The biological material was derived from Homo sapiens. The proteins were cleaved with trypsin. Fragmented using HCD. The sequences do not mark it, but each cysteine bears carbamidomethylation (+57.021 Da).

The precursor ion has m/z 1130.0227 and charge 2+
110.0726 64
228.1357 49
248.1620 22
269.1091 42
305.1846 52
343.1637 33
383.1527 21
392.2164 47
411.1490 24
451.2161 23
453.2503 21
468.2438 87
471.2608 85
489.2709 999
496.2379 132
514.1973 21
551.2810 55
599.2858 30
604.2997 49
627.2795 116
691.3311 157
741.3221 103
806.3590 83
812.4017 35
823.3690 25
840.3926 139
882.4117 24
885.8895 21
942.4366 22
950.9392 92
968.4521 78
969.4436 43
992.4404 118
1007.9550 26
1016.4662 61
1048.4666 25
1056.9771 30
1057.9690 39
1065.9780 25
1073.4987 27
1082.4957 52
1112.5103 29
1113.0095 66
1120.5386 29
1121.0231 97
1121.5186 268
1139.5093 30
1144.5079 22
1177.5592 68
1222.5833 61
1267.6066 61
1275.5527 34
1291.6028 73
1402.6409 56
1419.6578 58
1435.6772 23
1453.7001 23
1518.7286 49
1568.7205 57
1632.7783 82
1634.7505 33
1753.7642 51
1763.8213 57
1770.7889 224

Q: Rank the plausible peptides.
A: LNMHMNVQNGKWDSDPSGTK - 99%

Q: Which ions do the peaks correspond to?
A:
* 110.07 = imm(H)
* 228.14 = b2
* 248.16 = y2
* 269.11 = internal-MH
* 305.18 = y3
* 343.16 = internal-PSGT
* 383.15 = internal-NMH
* 392.22 = y4
* 468.24 = a4
* 471.26 = y5-18
* 489.27 = y5
* 496.24 = b4
* 514.20 = internal-NMHM
* 599.29 = a5
* 604.30 = y6
* 627.28 = b5
* 691.33 = y7
* 741.32 = b6
* 806.36 = y8
* 812.40 = a7
* 823.37 = b7-17
* 840.39 = b7
* 882.41 = y16^2
* 885.89 = b15^2
* 942.44 = y17-17^2
* 950.94 = y17^2
* 968.45 = b8
* 992.44 = y9
* 1007.96 = y18-17^2
* 1016.47 = y18^2
* 1048.47 = b19-17^2
* 1056.98 = b19^2
* 1082.50 = b9
* 1120.54 = y10
* 1121.02 = precursor-18^2
* 1121.52 = precursor-17^2
* 1139.51 = b10
* 1177.56 = y11
* 1267.61 = b11
* 1291.60 = y12
* 1402.64 = y13-17
* 1419.66 = y13
* 1435.68 = b12-18
* 1453.70 = b12
* 1518.73 = y14
* 1568.72 = b13
* 1632.78 = y15
* 1753.76 = b15-17
* 1763.82 = y16
* 1770.79 = b15

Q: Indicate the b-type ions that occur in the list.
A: b2, b4, b5, b6, b7, b8, b9, b10, b11, b12, b13, b15 and b19.